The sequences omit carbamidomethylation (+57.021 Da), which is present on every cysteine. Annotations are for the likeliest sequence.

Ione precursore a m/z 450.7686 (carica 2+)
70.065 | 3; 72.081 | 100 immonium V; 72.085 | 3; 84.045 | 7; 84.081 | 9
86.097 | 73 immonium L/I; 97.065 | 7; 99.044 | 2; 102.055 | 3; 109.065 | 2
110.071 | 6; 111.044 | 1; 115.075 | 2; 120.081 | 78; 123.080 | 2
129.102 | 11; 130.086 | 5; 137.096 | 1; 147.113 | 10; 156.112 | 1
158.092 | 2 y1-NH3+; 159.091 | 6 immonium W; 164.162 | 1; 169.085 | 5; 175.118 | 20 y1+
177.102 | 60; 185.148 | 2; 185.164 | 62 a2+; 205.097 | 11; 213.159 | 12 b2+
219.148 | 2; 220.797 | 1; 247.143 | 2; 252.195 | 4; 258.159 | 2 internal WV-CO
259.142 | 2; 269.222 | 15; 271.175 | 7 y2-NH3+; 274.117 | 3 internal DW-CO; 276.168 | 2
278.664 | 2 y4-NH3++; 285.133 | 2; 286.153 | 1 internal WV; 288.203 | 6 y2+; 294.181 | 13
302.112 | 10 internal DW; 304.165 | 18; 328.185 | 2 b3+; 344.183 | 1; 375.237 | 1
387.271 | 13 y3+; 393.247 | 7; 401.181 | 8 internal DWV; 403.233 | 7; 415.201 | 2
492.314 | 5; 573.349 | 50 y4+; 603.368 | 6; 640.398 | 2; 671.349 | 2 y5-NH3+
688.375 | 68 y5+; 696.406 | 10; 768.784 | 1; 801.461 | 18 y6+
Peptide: VLDWVLR, confident
PTMs: none; Elemental formula: C43H69N11O10; Monoisotopic mass: 899.5229 Da; Error: -0.3 ppm; Share of listed intensity explained: 58%; Observed mass: 899.523 Da; Order not shown by the fragments: none

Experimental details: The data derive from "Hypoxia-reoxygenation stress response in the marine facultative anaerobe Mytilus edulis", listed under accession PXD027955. In terms of species, the sample is from Mytilus edulis. Sample conditions: material: digestive gland mitochondria; extract: phosphoprotein enrichment; treatment: normoxic control. Enzyme used for proteolysis: trypsin. What were the spectra measured on? Q Exactive.